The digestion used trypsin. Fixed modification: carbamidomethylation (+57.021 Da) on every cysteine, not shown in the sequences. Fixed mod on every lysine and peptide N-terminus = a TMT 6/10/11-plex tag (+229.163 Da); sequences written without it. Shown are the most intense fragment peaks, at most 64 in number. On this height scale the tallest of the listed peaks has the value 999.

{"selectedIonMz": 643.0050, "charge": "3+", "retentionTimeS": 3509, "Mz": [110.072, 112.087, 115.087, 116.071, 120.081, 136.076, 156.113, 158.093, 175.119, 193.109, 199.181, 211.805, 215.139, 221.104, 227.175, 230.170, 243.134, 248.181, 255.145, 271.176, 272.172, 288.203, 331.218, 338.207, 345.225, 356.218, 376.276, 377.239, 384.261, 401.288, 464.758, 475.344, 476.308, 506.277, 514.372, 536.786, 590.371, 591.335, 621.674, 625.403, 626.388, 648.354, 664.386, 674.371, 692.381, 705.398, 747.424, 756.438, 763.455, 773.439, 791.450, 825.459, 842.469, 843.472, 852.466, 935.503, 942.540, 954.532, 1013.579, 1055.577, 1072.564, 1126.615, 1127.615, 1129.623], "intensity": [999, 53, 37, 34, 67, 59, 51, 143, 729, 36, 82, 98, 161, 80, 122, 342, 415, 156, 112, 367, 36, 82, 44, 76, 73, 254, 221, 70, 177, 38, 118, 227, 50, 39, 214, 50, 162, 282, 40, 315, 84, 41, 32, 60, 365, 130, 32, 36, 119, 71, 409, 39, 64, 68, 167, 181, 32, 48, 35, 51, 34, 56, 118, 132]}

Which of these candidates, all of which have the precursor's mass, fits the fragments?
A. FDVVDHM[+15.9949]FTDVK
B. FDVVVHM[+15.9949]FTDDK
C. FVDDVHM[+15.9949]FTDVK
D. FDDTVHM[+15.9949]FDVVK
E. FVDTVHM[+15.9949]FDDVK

E, which is FVDTVHM[+15.9949]FDDVK. Matched b and y ions by option: 5 for A, 3 for B, 6 for C, 4 for D and 11 for E.

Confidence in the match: near certain
Peak identities:
110.072	immonium H
120.081	immonium F
230.170	tag ion
376.276	y1
377.239	b1
464.758	b6 2+
475.344	y2
476.308	b2
590.371	y3
591.335	b3
621.674	precursor-CH4SO 3+
664.386	a4
674.371	b4-H2O
692.381	b4
705.398	y4
763.455	a5
773.439	b5-H2O
791.450	b5
852.466	y5
935.503	y6-CH4SO
1072.564	y7-CH4SO